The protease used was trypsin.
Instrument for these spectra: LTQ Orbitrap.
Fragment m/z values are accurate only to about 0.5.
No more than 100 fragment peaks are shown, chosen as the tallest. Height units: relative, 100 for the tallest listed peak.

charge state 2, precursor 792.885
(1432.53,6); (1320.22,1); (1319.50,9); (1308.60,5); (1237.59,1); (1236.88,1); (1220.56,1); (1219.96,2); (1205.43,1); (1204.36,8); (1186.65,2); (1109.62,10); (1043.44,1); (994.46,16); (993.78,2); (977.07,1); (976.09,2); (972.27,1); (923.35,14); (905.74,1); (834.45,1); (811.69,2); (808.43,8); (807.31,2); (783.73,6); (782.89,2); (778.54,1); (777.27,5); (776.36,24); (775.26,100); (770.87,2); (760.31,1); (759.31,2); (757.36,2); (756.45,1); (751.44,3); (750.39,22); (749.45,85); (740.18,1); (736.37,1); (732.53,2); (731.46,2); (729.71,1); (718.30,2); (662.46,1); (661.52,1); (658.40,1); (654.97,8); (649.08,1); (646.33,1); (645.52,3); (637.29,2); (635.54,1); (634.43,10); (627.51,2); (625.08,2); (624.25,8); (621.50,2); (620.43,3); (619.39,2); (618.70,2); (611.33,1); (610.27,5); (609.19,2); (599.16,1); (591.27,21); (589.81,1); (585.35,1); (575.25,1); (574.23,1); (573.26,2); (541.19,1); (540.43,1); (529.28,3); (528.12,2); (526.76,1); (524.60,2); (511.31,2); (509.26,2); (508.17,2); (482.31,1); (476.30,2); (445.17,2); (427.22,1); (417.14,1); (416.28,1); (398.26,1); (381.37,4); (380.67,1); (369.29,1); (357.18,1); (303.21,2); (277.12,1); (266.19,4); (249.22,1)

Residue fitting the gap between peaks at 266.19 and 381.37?
Spacing 115.18 -> aspartate (D), residue mass 115.03.

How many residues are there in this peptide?
14 residues long.

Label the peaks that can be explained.
266.19 y2, 381.37 y3, 591.27 b5 or y5, 610.27 y11-H2O++, 634.43 a6, 654.97 y12++, 749.45 a7, 808.43 y7, 923.35 y8, 994.46 y9 or b9, 1109.62 y10, 1186.65 b11-H2O, 1204.36 b11, 1205.43 b11 13C, 1308.60 y12, 1319.50 b12, 1432.53 b13

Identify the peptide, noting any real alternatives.
#1 LYAQDADGC(+57.02)PIDIK(+6.02), high

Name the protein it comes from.
Filamin-C (Flnc, Q8VHX6), residues 705 to 718.

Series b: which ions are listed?
b11, b12 and b13.